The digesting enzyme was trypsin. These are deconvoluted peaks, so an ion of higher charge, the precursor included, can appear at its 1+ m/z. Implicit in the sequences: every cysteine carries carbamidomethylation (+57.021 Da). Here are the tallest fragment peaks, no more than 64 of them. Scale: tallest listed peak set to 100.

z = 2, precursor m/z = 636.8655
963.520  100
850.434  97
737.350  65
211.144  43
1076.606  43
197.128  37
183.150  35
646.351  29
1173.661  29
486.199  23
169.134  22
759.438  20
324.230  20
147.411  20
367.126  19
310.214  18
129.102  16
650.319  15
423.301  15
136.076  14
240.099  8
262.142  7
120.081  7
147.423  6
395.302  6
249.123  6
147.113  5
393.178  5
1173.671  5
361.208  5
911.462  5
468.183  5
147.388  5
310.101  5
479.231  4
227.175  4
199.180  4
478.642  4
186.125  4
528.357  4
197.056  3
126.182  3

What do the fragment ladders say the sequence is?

From precursor m/z 636.8655 and charge 2+, the neutral mass comes to 1271.716 Da.

For the y series, read from the C-terminus and start from water plus a proton (19.018):
y1 147.113: +128.095 = K
y2 262.142: +115.029 = D
y3 361.208: +99.066 = V
y(n) 650.319: +289.111 = a gap of unknown composition
y(n) 737.350: +87.031 = S
y(n) 850.434: +113.084 = L/I
y(n) 963.520: +113.086 = L/I
y(n) 1076.606: +113.086 = L/I
y(n) 1173.661: +97.055 = P
Beyond the last y ion, up to the whole peptide (MH+): 99.06 = V

With a proton (1.007) as the starting point, the b ladder from the N-terminus reads:
b2 197.128: +196.121 = possibly P + V
b3 310.214: +113.086 = L/I
b4 423.301: +113.087 = L/I

What the steps support is VPLLLS<289.111>VDK; they leave the rest open. Any L could be I.

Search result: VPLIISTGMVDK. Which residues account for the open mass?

289.111 = TGM (calculated 289.110)
Its calculated mass is 1271.716 Da, and the precursor gives 1271.716.

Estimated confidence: 99%
Fragment ions: 129.102 (y1-H2O) | 147.113 (y1) | 169.134 (a2) | 183.150 (int PL-CO) | 197.128 (b2) | 199.180 (int LI-CO) | 211.144 (int PL) | 227.175 (int LI) | 262.142 (y2) | 310.214 (b3) | 324.230 (int PLI) | 361.208 (y3) | 395.302 (a4) | 423.301 (b4) | 650.319 (y6) | 737.350 (y7) | 850.434 (y8) | 963.520 (y9) | 1076.606 (y10) | 1173.661 (y11)